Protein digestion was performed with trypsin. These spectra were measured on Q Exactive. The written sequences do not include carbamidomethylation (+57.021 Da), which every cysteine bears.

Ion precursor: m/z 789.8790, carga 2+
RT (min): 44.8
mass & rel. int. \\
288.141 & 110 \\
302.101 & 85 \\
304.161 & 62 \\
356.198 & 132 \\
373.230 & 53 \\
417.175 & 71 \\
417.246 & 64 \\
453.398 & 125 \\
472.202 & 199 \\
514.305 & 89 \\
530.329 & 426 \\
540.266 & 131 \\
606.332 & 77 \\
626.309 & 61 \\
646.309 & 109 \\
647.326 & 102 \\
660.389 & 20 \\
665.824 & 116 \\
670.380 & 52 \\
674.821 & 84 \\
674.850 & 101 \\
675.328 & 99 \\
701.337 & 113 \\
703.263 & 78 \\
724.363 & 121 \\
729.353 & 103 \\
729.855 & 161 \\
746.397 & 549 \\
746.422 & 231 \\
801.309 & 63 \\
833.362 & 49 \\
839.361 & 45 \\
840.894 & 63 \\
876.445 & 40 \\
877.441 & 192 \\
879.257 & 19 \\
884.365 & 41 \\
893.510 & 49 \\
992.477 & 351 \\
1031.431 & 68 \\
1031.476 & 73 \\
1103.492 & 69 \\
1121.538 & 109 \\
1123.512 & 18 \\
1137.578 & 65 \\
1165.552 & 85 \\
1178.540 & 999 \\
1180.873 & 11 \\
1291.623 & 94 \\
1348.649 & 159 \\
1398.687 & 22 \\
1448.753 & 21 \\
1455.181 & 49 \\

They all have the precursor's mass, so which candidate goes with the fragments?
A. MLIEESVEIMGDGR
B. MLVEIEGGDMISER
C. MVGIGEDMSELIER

The answer is C. b and y ions with a match: 1 for A, 2 for B and 14 for C.

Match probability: 99%
Peak labels: 1178.540 (y10), 746.397 (y6), 530.329 (y4), 992.477 (y8), 877.441 (y7), 1348.649 (y12), 724.363 (y13^2), 665.824 (y12-18^2), 288.141 (b3), 646.309 (y11^2), 675.328 (y12^2 13C), 1291.623 (y11), 302.101 (int(GED)), 674.821 (y12^2), 1103.492 (y9-18), 1031.431 (b10-18), 417.246 (y3), 304.161 (y2), 833.362 (b8)